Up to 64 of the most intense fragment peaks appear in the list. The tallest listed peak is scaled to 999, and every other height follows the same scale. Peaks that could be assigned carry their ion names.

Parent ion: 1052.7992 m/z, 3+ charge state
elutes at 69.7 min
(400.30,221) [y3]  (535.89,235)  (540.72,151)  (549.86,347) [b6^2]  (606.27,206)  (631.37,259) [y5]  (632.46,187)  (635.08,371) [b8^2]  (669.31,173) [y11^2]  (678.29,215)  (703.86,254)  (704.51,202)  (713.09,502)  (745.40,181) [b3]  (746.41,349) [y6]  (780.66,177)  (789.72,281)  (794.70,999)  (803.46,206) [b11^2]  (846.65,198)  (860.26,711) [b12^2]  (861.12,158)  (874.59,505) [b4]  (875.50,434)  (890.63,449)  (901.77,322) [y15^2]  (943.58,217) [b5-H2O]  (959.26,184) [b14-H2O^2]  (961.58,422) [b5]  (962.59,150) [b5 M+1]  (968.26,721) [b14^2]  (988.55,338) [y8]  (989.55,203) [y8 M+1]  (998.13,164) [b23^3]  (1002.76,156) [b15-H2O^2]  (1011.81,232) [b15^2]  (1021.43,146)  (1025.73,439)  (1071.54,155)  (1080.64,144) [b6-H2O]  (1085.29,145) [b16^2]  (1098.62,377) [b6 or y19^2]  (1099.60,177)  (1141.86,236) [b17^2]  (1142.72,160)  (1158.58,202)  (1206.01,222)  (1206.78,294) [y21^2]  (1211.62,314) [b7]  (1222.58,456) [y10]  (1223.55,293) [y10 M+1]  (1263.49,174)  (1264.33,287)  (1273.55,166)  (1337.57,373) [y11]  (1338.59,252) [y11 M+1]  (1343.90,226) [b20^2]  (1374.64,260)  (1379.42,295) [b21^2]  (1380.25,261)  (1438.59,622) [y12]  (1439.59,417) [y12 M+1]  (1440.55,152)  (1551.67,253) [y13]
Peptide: [iTRAQ8plex]-NYYESHLGSSYITDSM[Oxidation]LEDC[Carbamidomethyl]APHF, 99%
Modified residues: an iTRAQ 8-plex tag on the N-terminus, oxidation on M16 and carbamidomethylation on C20 | Explained intensity: 60% | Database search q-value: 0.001 | Protein match: Glycerophosphodiester phosphodiesterase 1 (Gde1, Q9JL55) | Measured neutral mass: 3155.376 Da | Stretches of unproven order: N1-Y3, S10-Y11, P22-H23

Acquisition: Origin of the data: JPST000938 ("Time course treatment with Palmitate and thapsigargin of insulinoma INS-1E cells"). Organism(s): Rattus rattus. Digestion enzyme: trypsin. Instrument: LTQ Orbitrap Velos; fragmentation: CID. Expect fragment mass errors of up to 0.5 m/z.